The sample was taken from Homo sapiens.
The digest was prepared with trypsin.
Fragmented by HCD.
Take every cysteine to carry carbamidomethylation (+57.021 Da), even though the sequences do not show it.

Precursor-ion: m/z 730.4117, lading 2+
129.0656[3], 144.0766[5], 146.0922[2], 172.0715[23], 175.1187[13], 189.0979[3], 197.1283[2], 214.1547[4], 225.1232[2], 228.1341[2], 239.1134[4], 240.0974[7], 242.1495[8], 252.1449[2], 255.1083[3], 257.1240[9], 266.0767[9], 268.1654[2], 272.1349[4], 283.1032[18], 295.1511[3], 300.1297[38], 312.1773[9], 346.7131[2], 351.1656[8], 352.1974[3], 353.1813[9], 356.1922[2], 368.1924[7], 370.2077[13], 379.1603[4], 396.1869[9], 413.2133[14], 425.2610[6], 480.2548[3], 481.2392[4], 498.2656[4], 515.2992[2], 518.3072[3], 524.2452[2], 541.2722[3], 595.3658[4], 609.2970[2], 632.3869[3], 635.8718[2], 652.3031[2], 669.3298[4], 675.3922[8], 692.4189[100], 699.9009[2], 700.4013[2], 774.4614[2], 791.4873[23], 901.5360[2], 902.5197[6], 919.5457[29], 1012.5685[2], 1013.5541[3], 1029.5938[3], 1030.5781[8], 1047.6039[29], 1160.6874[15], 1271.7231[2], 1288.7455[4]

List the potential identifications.
* (carb)-QQLQQVPGLLHR: 99%

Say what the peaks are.
144.0766 a1; 172.0715 b1; 175.1187 y1; 197.1283 internal-VP; 214.1547 internal-QL-CO; 228.1341 internal-QV; 242.1495 internal-QL; 257.1240 internal-QQ; 268.1654 internal-PGL; 272.1349 a2; 283.1032 b2-NH3; 295.1511 y2-NH3; 300.1297 b2; 312.1773 y2; 346.7131 y6 2+; 356.1922 internal-QQV; 370.2077 internal-QLQ; 396.1869 b3-NH3; 413.2133 b3; 425.2610 y3; 498.2656 internal-QLQQ; 518.3072 internal-PGLLH; 524.2452 b4-NH3; 541.2722 b4; 595.3658 y5; 652.3031 b5-NH3; 669.3298 b5; 675.3922 y6-NH3; 692.4189 y6; 774.4614 y7-NH3; 791.4873 y7; 902.5197 y8-NH3; 919.5457 y8; 1030.5781 y9-NH3; 1047.6039 y9; 1160.6874 y10; 1271.7231 y11-NH3; 1288.7455 y11